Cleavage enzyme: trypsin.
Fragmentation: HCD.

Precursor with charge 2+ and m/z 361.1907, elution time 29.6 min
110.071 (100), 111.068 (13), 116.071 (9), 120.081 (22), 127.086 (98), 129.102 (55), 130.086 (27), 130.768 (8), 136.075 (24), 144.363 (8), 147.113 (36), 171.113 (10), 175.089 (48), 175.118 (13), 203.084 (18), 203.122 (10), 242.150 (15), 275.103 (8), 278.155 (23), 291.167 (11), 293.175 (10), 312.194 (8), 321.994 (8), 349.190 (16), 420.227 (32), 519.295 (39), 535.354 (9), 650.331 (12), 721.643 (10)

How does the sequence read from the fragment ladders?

The 2+ precursor at m/z 361.1907 corresponds to a neutral mass of 720.367 Da.

y series, C-terminal end first, starting from the mass of water plus a proton (19.018):
y1 147.113: +128.095 = K
y2 278.155: +131.042 = M
y3 349.190: +71.035 = A
y4 420.227: +71.037 = A
y5 519.295: +99.068 = V
y6 650.331: +131.036 = M
What remains between the final y ion and the whole peptide (MH+)? 71.04 = A

The peptide matched here is AMVAAMK; its mass is calculated as 720.366 Da.

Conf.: almost certain
Peak assignments:
y1-H2O: 129.10
y1-NH3: 130.09
y1: 147.11
a2: 175.09
b2: 203.08
internal VAA: 242.15
y2: 278.16
y3: 349.19
y4: 420.23
y5: 519.30
y6: 650.33